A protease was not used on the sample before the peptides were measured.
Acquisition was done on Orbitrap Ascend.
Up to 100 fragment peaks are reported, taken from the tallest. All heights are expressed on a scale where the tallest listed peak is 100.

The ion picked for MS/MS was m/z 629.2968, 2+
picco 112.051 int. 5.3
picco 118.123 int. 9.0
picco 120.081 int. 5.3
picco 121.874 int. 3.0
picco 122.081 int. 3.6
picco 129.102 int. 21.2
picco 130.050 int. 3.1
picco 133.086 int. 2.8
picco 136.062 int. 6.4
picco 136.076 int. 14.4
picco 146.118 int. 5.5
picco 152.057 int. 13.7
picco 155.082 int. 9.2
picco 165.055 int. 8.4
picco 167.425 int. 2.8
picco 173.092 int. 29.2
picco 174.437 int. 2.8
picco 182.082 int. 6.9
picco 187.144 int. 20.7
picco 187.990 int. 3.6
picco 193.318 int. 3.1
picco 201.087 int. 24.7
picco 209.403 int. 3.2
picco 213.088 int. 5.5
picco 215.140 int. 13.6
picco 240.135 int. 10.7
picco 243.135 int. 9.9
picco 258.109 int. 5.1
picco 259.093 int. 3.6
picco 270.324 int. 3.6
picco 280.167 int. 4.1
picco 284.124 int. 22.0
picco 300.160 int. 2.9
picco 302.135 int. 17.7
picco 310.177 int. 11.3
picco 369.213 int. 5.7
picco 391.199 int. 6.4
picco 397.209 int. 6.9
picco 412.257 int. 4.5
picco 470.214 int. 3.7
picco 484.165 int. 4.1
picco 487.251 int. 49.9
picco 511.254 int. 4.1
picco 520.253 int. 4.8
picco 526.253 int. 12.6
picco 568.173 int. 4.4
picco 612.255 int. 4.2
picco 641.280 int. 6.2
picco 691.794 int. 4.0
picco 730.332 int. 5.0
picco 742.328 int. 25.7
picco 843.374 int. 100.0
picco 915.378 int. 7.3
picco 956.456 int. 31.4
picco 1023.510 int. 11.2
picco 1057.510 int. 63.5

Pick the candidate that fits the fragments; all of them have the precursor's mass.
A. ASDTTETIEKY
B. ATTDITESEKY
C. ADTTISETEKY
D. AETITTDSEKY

Candidate D.

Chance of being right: 0.99
Explained peaks:
m/z 136.076: Y immonium
m/z 173.092: a2
m/z 182.082: y1
m/z 187.144: int. TI-CO
m/z 201.087: b2
m/z 215.140: int. TI
m/z 284.124: b3-H2O
m/z 302.135: b3
m/z 310.177: y2
m/z 397.209: b4-H2O
m/z 520.253: y9-H2O++
m/z 526.253: y4
m/z 641.280: y5
m/z 742.328: y6
m/z 843.374: y7
m/z 956.456: y8
m/z 1057.510: y9